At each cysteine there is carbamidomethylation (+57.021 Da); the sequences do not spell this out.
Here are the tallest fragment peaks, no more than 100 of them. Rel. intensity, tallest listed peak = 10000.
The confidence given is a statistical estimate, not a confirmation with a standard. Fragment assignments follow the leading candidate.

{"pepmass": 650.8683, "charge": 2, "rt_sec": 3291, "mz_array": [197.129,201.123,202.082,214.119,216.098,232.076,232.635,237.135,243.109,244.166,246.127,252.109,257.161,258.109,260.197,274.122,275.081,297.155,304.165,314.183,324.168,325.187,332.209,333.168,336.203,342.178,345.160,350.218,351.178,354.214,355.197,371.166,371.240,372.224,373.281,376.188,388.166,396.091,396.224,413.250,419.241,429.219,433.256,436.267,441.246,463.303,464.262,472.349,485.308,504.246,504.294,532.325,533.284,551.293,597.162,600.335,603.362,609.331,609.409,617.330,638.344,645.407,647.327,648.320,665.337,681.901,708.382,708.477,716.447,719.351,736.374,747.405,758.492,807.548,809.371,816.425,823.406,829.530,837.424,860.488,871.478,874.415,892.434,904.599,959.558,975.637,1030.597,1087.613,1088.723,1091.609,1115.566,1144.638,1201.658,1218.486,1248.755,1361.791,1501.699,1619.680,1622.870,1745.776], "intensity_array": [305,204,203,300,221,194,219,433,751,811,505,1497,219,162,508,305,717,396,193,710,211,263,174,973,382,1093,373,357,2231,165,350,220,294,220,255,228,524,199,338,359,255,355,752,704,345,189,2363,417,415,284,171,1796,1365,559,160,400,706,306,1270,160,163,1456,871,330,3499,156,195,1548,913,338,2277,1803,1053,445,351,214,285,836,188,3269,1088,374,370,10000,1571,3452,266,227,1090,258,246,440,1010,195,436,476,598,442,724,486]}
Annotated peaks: 860.488 is y7 | 747.405 is y6 | 959.558 is y8 | 342.178 is b5 | 1201.658 is y12 | 244.166 is y2 | 314.183 is a5 | 1144.638 is y11 | 485.308 is y4 | 600.335 is y5 | 413.250 is a6 | 355.197 is y3-NH3 | 441.246 is b6 | 214.119 is b3 | 1030.597 is y9 | 1087.613 is y10 | 372.224 is y3 | 816.425 is b9 | 324.168 is b5-H2O | 354.214 is y3-H2O
Plausible peptides:
1. VGGGAVIFDIQPK, probability 70%
2. VGGGAVLFDIQPK, probability 25%
Mass alone cannot separate the I and L versions.

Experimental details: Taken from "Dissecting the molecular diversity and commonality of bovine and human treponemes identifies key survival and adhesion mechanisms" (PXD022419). Conditions of this sample: organism: Treponema phagedenis; material: cell pellet. The enzyme used for digestion was trypsin. The peptides were measured on Q Exactive.